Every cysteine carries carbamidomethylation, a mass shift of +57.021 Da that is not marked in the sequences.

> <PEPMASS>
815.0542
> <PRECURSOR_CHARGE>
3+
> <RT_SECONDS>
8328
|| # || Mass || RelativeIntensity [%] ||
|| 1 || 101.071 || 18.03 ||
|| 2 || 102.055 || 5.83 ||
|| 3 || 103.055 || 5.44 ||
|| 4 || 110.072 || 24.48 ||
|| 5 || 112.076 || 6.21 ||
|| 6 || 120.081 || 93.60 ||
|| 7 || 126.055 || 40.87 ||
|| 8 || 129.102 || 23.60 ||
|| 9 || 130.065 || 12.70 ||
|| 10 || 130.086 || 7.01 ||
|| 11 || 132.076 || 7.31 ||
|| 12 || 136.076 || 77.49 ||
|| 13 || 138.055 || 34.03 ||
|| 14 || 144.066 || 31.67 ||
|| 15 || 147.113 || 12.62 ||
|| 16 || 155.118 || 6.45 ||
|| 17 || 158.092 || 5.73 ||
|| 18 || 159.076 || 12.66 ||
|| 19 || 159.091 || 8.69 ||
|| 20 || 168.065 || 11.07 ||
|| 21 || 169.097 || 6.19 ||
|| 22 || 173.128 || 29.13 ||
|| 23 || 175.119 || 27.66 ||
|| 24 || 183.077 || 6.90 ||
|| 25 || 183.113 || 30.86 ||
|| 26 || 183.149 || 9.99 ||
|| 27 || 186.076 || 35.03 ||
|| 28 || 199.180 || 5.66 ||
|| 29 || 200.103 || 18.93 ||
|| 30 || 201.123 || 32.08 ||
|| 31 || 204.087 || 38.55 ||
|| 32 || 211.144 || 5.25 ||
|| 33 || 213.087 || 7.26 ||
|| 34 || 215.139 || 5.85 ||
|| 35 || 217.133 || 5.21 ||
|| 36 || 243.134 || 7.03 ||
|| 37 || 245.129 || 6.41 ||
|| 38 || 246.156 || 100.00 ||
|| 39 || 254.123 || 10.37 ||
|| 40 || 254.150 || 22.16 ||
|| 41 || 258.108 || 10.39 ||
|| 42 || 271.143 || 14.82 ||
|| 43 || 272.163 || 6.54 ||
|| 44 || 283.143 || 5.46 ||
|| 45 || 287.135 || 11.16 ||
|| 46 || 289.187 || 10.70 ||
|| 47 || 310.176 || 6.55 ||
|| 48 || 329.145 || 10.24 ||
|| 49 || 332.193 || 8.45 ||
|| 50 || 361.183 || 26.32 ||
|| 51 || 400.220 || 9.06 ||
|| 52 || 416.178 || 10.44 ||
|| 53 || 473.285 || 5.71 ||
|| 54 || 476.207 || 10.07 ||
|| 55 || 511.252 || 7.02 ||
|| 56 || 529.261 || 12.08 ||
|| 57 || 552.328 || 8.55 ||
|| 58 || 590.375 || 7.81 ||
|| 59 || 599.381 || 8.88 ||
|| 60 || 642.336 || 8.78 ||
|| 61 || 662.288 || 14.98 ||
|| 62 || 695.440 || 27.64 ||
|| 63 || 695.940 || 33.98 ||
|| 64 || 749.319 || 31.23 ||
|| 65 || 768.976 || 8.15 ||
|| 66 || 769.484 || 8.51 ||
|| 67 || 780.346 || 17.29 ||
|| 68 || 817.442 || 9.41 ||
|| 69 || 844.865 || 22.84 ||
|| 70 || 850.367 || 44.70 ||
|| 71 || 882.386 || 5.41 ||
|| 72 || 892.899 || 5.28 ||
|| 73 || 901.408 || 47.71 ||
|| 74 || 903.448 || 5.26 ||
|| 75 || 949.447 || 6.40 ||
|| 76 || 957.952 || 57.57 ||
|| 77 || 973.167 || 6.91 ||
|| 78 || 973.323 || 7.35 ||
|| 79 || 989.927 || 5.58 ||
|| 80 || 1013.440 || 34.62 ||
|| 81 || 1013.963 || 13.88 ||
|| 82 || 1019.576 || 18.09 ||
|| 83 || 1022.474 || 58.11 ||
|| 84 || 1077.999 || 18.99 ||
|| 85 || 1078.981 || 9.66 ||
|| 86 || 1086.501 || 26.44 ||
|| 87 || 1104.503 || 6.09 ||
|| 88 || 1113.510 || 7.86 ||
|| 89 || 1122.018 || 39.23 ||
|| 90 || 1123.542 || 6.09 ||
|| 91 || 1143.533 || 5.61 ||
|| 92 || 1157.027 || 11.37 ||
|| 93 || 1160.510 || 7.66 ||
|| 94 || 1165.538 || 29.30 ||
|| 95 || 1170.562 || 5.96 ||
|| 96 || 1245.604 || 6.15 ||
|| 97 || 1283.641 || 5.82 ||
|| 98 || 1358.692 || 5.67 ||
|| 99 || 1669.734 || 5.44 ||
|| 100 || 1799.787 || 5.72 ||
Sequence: LSAQEIIERENFYTSWDDAR 0.99
Mods: none | Formula: C107H159N29O37 | Error: -1.8 ppm | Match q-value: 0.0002 | Taxon: Aedes aegypti
Identified fragments: y1 175.119, y2 246.156, y3 361.183, y4 476.207, y5 662.288, y6 749.319, y7 850.367, y8 1013.440, y9 1160.510, y12 2+ 780.346, y13 2+ 844.865, y14 2+ 901.408, y15 2+ 957.952, y16 2+ 1022.474, y17 2+ 1086.501, y18 2+ 1122.018, y19 2+ 1165.538, b2 201.123, b3 272.163, b4 400.220, b5 529.261, y1-NH3 158.092, y14-NH3 2+ 892.899, y15-NH3 2+ 949.447, y16-NH3 2+ 1013.963, y17-NH3 2+ 1077.999, y18-NH3 2+ 1113.510, y19-NH3 2+ 1157.027, b2-H2O 183.113, b3-H2O 254.150, b5-H2O 511.252, a2 173.128, internal SA 159.076, internal AQ 200.103, internal EI-CO 215.139, internal EI 243.134, internal QE 258.108, internal SAQ 287.135, internal AQE 329.145, internal SAQE 416.178, immonium Q 101.071, immonium E 102.055, immonium F 120.081, immonium Y 136.076, immonium W 159.091

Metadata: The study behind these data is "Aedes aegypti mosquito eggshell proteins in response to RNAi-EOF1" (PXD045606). Species of origin: Aedes aegypti aegypti. The sample: material: eggshell from mature ovarian follicles; extract: 6 M guanidine hydrochloride extraction, gel band; time: 4 days after blood meal. The sample was digested using trypsin. MS/MS acquired on Q Exactive Plus.